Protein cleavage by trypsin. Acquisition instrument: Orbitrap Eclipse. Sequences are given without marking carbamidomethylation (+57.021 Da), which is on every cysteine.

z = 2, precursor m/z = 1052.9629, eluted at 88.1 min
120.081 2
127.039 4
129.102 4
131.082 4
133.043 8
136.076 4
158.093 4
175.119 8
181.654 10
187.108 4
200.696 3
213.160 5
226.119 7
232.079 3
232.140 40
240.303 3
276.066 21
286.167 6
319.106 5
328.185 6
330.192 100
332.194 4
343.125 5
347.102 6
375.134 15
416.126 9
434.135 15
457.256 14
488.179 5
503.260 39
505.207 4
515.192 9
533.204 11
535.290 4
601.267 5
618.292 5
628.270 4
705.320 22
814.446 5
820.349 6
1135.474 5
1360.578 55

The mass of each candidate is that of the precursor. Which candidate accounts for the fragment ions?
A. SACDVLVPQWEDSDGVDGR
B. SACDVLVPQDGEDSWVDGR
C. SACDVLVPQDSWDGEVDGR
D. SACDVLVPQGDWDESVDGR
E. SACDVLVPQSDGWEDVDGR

Candidate A: SACDVLVPQWEDSDGVDGR. Matched b and y ions by option: 11 for A, 7 for B, 7 for C, 7 for D and 7 for E.

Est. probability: 99%
Peaks accounted for: a2 = 131.08 | C(cam) immonium = 133.04 | y1-NH3 = 158.09 | y1 = 175.12 | internal-VL = 213.16 | internal-PQ = 226.12 | y2 = 232.14 | internal-CD = 276.07 | b3 = 319.11 | internal-DVL = 328.19 | internal-ACD = 347.10 | internal-CDV = 375.13 | b4-H2O = 416.13 | b4 = 434.14 | y5 = 503.26 | a5 = 505.21 | b5-H2O = 515.19 | b5 = 533.20 | y6-NH3 = 601.27 | y6 = 618.29 | b6-H2O = 628.27 | y7 = 705.32 | y8 = 820.35 | y10 = 1135.47 | y12 = 1360.58